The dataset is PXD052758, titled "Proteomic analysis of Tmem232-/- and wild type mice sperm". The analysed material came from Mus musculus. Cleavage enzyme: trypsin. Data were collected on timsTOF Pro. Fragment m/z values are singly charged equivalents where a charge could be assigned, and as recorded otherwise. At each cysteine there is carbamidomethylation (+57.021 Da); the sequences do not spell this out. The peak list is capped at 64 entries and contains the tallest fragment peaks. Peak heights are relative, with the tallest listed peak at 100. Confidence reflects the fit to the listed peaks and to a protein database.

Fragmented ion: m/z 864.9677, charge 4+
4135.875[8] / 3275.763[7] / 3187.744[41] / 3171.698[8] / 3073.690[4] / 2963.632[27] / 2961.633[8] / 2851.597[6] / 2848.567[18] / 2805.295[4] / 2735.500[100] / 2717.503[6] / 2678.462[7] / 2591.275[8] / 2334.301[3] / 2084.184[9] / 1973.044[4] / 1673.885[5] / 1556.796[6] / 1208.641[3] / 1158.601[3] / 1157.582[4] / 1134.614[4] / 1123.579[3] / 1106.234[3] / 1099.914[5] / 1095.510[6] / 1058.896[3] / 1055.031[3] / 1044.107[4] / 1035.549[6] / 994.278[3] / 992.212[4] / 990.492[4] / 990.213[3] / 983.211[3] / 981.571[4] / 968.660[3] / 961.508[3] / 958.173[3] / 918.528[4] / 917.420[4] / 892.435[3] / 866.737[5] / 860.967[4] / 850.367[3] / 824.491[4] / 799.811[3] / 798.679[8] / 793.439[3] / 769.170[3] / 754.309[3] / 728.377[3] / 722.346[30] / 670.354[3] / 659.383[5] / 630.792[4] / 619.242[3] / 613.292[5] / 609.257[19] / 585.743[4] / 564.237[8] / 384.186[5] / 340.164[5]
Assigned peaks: 824.491: y_7 | 659.383: y_12^2 | 2084.184: y_19 | 2334.301: y_21 | 2678.462: y_25 | 2735.500: y_26 | 2848.567: y_27 | 3187.744: y_30 | 609.257: b_6 | 722.346: b_7 | 2717.503: y_26-18 | 3073.690: y_29-17 | 384.186: int. ASPQ
Candidates, best first: {"(pyro)-QASPQNLGSSGLLHPQMSPLLHSLVGQHILSVK": "good, 90%"}
Formula: C153H250N44O45S
Theoretical neutral mass: 3455.8347 Da
Precursor mass error: +2.0 ppm
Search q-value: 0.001
Neutral mass: 3455.842 Da
Order not shown by the fragments: Q1-S3, P4-N6, S9-L12, L13-H14, P15-L21, H22-G26, Q27-K33